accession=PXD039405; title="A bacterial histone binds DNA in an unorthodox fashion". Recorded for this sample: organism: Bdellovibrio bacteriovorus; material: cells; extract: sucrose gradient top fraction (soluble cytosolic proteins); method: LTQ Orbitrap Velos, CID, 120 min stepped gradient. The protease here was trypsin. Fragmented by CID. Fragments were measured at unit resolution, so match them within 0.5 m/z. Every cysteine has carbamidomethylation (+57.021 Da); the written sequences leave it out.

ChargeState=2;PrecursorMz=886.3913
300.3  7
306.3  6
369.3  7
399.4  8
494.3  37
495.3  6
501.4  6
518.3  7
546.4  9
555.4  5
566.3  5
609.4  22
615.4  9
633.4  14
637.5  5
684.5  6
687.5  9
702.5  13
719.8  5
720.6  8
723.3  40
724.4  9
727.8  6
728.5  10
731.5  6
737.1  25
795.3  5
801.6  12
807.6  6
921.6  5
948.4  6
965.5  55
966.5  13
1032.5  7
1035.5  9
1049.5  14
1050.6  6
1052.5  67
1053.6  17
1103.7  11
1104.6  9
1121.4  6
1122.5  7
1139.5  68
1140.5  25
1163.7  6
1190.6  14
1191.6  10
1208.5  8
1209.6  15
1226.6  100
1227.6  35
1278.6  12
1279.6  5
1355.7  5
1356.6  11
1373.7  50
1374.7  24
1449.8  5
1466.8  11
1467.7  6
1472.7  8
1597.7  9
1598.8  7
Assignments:
m/z 306.3: y2
m/z 494.3: y4
m/z 609.4: y5
m/z 723.3: y6
m/z 965.5: y8
m/z 1052.5: y9
m/z 1139.5: y10
m/z 1226.6: y11
m/z 1373.7: y12
m/z 687.5: y12 2+
m/z 1472.7: y13
m/z 737.1: y13 2+
m/z 801.6: y14 2+
m/z 300.3: b3
m/z 399.4: b4
m/z 546.4: b5
m/z 633.4: b6
m/z 720.6: b7
m/z 807.6: b8
m/z 921.6: b9
m/z 1049.5: b10
m/z 1163.7: b11
m/z 1278.6: b12
m/z 1466.8: b14
m/z 1597.7: b15
m/z 948.4: y8-NH3
m/z 1035.5: y9-NH3
m/z 1121.4: y10-H2O
m/z 1122.5: y10-NH3
m/z 1208.5: y11-H2O
m/z 1209.6: y11-NH3
m/z 1355.7: y12-H2O
m/z 1356.6: y12-NH3
m/z 615.4: b6-H2O
m/z 702.5: b7-H2O
m/z 1032.5: b10-NH3
m/z 1449.8: b14-NH3
m/z 518.3: a5
m/z 495.3: y4 13C
m/z 724.4: y6 13C
m/z 966.5: y8 13C
m/z 1050.6: b10 13C
m/z 1053.6: y9 13C
m/z 1140.5: y10 13C
m/z 1227.6: y11 13C
m/z 1279.6: b12 13C
m/z 1374.7: y12 13C
m/z 1467.7: b14 13C
m/z 1598.8: b15 13C
Ranking:
1. GIEVFSSSNQNDGMMR (prob. 0.99)
Mods: none | Formula: C71H114N22O27S2 | Explained intensity: 89% | Bonds covered: 13 of 15 | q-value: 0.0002 | Source protein: Lipoprotein (B9G79_08950, A0A1Z3N883) | Taxon: Bdellovibrio bacteriovorus | Neutral mass: 1770.768 Da